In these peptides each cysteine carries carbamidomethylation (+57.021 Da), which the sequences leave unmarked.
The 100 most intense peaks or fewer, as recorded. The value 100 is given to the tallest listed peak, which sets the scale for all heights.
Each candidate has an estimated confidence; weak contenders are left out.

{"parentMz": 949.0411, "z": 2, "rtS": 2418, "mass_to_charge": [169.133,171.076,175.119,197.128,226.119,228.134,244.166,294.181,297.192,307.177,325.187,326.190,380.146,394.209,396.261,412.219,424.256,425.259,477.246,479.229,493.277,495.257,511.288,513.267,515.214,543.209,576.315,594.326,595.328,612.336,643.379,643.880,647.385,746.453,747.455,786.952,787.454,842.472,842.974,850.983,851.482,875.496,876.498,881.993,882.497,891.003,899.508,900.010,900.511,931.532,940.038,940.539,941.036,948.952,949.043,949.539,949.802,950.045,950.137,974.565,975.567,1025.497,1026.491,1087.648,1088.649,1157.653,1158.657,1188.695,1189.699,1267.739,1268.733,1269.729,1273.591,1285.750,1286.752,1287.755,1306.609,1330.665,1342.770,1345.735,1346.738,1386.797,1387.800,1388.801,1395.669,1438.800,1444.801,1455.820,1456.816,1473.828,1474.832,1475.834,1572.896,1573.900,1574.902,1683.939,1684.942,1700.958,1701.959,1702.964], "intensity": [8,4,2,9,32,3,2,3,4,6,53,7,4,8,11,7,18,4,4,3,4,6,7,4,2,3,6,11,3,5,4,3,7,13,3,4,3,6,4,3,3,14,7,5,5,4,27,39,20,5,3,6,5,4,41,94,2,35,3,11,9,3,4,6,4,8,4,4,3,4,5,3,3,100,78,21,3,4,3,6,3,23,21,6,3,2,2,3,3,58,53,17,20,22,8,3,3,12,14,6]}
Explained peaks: 169.133 = a2; 197.128 = b2; 226.119 = int. PQ; 228.134 = int. QV; 297.192 = a3; 307.177 = b3-H2O; 325.187 = b3; 326.190 = b3 isotope; 396.261 = a4; 412.219 = int. PQVS; 424.256 = b4; 425.259 = b4 isotope; 493.277 = b5-H2O; 511.288 = b5; 513.267 = int. PQVST; 594.326 = b6-H2O; 595.328 = b6-H2O isotope; 612.336 = b6; 643.379 = y12++; 643.880 = y12++ isotope; 647.385 = y6; 746.453 = y7; 747.455 = y7 isotope; 786.952 = y15++; 787.454 = y15++ isotope; 842.472 = y16-NH3++; 842.974 = y16-NH3++ isotope; 850.983 = y16++; 851.482 = y16++ isotope; 875.496 = y8; 876.498 = y8 isotope; 891.003 = y17-NH3++; 899.508 = y17++; 900.010 = y17++ isotope; 900.511 = y17++ 2nd isotope; 940.038 = prec-H2O++; 949.043 = prec++; 974.565 = y9; 975.567 = y9 isotope; 1087.648 = y10; 1088.649 = y10 isotope; 1188.695 = y11; 1189.699 = y11 isotope; 1267.739 = y12-H2O; 1268.733 = y12-NH3; 1269.729 = y12-NH3 isotope; 1285.750 = y12; 1286.752 = y12 isotope; 1287.755 = y12 2nd isotope; 1386.797 = y13; 1387.800 = y13 isotope; 1388.801 = y13 2nd isotope; 1455.820 = y14-H2O; 1456.816 = y14-H2O isotope; 1473.828 = y14; 1474.832 = y14 isotope; 1475.834 = y14 2nd isotope; 1572.896 = y15; 1573.900 = y15 isotope; 1574.902 = y15 2nd isotope; 1683.939 = y16-NH3; 1684.942 = y16-NH3 isotope; 1700.958 = y16; 1701.959 = y16 isotope; 1702.964 = y16 2nd isotope
Best match: VPQVSTPTLVEVSRSLGK
Confidence: near certain, 99%
Calculated mass: 1896.0680 Da
Precursor mass error: -0.2 ppm
Share of listed intensity explained: 78%
Backbone bonds with an ion: 12 of 17
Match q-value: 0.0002
Species: Bos taurus
Observed mass: 1896.068 Da
Stretches of unproven order: S13-K18

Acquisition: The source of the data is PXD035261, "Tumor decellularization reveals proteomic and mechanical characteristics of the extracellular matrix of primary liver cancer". In terms of species, the sample is from Homo sapiens. The peptides come from proteins digested with trypsin. Spectra were acquired by HCD fragmentation; the instrument was Orbitrap Fusion Lumos.